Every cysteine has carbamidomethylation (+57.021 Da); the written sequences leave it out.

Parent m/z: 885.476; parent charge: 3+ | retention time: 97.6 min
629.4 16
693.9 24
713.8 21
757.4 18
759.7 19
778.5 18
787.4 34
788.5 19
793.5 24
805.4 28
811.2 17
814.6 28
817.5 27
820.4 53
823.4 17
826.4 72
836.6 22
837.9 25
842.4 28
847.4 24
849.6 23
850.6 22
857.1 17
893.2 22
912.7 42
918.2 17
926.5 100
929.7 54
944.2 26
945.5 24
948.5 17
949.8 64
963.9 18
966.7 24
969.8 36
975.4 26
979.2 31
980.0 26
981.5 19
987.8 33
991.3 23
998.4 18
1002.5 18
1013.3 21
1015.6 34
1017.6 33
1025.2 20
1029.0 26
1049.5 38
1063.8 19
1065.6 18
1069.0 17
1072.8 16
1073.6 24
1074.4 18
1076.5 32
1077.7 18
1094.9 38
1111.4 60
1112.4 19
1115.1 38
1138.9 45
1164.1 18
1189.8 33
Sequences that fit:
  (+42.01)-SAKSENKQSVKALEELLKHLTVC (98%)
Mods: acetylation on the N-terminus | Cleavages seen: 7 of 22 | Species: Schizosaccharomyces pombe | Neutral mass: 2653.406 Da
Marked peaks:
* 629.4 = y5+
* 757.4 = y6+
* 787.4 = b7+
* 788.5 = b7+ iso1
* 836.6 = b15++
* 893.2 = b16++
* 949.8 = b17++
* 1002.5 = b9+
* 1138.9 = b20++

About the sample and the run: Organism(s): Schizosaccharomyces pombe OY26. Experimental condition: strain: oy26; material: whole cell lysate; extract: in-gel digest with AspN. The peptides come from proteins digested with Asp-N. Peptides were fragmented with CID and the spectra were recorded on LTQ Orbitrap Elite. Low-resolution MS/MS; allow 0.5 m/z on fragment masses.